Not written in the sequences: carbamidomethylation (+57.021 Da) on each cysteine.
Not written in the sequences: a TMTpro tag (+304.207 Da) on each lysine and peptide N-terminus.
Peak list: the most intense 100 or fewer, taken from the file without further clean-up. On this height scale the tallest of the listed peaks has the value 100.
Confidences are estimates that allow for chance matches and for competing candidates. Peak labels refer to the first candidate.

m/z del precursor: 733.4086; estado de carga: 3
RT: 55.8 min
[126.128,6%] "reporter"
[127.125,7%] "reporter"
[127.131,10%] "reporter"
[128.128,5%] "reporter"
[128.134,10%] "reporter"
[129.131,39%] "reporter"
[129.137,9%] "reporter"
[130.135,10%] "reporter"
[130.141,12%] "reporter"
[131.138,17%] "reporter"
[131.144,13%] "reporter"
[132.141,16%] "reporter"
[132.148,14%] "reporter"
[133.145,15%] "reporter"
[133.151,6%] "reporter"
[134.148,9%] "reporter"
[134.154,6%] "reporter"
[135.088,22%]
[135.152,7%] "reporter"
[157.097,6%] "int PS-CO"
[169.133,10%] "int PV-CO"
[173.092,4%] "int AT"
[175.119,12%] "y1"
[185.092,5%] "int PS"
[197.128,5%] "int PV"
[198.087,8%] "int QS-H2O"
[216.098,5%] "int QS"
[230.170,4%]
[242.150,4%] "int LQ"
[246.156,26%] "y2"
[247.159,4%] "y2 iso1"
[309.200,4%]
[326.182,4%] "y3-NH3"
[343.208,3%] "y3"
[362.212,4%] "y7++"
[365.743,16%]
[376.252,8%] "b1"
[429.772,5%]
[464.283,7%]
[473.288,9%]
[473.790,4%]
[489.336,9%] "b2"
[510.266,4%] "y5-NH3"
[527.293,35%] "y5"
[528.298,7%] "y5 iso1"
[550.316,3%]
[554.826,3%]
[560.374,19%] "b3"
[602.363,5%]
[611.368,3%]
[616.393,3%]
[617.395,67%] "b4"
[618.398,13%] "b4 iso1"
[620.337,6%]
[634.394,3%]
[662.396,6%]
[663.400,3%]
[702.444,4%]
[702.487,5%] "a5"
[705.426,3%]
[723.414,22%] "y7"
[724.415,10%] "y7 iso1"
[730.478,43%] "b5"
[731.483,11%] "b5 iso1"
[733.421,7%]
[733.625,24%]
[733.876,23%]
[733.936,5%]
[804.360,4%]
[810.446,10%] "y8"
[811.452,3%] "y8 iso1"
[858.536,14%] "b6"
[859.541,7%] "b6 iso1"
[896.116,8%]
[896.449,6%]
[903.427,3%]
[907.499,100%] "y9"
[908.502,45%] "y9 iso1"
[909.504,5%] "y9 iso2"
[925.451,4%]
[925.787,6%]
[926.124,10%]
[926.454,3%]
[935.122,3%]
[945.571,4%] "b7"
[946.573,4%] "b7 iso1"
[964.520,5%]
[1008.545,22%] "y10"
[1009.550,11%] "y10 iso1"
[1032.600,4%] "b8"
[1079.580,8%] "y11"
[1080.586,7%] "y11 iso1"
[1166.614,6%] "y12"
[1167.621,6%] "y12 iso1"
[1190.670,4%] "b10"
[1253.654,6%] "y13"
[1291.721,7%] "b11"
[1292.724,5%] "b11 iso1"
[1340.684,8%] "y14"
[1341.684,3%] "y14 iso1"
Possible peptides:
  ALAGLQSSSATPSPVPSPAR	high, 99%
Chemical formula: C89[13C]7H161N25[15N]2O31
Monoisotopic mass: 2197.2027 Da
Error: +0.6 ppm
Share of listed intensity explained: 79%
Bonds covered: 17 of 19
Stretches of unproven order: P14-V15, P16-S17

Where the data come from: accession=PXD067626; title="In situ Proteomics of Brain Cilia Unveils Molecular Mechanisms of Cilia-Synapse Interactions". Derived from Mus musculus. Sample conditions: extract: streptavidin-enriched biotinylated proteins; fraction: fraction 9. Proteins were digested with trypsin. Fragmentation method: HCD.